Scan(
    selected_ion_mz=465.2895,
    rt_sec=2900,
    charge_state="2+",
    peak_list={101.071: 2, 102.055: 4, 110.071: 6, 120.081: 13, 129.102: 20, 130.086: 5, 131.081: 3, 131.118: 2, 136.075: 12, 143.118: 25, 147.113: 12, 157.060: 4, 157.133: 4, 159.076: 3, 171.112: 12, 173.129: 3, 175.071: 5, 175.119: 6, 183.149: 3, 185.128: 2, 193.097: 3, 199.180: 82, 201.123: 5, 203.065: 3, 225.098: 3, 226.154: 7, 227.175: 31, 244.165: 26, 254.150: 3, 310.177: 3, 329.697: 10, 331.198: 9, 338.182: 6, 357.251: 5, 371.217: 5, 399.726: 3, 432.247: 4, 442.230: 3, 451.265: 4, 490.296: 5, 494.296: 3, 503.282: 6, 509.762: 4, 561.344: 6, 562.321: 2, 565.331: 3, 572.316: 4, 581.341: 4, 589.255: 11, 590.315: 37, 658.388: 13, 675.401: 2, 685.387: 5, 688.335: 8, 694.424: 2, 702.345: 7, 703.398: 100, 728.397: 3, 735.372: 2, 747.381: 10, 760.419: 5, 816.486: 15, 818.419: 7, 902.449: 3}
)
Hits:
- IIISATSPK (90%)
Formula: C42H76N10O13; Precursor error: +5.5 ppm; Bond coverage: 8 of 8; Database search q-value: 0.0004; Measured neutral mass: 928.564 Da; Stretches of unproven order: none
Fragment ions: 129.102 y1-H2O; 130.086 y1-NH3; 131.081 internal-SA-CO; 147.113 y1; 159.076 internal-SA; 173.129 internal-IS-CO; 199.180 a2; 201.123 internal-IS; 226.154 y2-H2O; 227.175 b2; 244.165 y2; 331.198 y3; 432.247 y4; 503.282 y5; 590.315 y6; 685.387 y7-H2O; 703.398 y7; 816.486 y8
Looks chimeric with: ERSSEILSHIPK, 3+, precursor 465.92. Ions: 357.251 y3; 581.341 y5; 589.255 b5; 694.424 y6; 702.345 b6

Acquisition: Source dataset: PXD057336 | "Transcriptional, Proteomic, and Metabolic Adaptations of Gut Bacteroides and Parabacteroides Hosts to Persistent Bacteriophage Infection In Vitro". Protease for the digest: trypsin. MS/MS on Orbitrap Exploris 480, fragmentation by HCD.